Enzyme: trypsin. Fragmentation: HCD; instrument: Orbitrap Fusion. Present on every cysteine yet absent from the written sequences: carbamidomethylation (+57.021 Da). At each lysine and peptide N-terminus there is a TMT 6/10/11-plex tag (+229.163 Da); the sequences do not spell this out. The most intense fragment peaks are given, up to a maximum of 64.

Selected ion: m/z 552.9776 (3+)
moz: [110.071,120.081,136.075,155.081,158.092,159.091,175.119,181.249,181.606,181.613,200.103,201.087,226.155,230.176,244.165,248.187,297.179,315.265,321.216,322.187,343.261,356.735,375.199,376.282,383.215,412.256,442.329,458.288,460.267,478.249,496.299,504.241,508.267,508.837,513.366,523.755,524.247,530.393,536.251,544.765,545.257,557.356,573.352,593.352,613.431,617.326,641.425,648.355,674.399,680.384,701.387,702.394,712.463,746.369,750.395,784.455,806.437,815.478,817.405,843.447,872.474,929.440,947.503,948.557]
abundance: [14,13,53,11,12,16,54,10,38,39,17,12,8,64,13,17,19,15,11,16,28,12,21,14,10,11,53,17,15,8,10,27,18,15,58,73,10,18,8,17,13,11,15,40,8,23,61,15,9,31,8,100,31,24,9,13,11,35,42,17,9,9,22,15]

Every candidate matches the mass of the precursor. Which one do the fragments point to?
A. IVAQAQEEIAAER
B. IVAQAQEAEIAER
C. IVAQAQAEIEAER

Answer C: IVAQAQAEIEAER. Matched fragment ions of the b and y series: 8 for A, 9 for B and 11 for C.

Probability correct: 0.99
Ion assignments: [(158.092, "y1-NH3"), (175.119, "y1"), (315.265, "a1"), (343.261, "b1"), (375.199, "y3"), (442.329, "b2"), (504.241, "y4"), (513.366, "b3"), (617.326, "y5"), (641.425, "b4"), (712.463, "b5"), (746.369, "y6"), (817.405, "y7")]